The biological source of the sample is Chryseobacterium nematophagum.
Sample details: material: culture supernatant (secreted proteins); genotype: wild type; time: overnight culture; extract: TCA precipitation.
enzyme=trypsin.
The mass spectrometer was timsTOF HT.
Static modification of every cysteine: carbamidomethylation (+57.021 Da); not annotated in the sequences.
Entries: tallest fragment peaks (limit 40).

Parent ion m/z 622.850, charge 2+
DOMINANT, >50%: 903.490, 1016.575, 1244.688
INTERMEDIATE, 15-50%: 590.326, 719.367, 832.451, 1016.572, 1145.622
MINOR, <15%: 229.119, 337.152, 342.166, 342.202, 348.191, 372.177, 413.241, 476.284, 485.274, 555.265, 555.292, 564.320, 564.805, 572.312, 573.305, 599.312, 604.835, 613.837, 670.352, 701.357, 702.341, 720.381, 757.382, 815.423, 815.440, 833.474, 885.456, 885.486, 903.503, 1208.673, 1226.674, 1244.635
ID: VEIALENKNSK
Certainty: almost certain, 99%
Other possibilities: nothing close
Chemical formula: C53H93N15O19; Intensity explained: 75%
Peak assignments:
b(2): 229.12
b(3): 342.20
y(3): 348.19
b(4): 413.24
y(4): 476.28
LENK internal: 485.27
y(10)-17(2+): 564.81
y(5)-18: 572.31
y(10)(2+): 573.31
y(5): 590.33
precursor-18(2+): 613.84
y(6)-18: 701.36
y(6)-17: 702.34
y(6): 719.37
y(7)-17: 815.42
y(7): 832.45
y(8)-18: 885.49
y(8): 903.49
y(9): 1016.57
y(10): 1145.62
precursor: 1244.69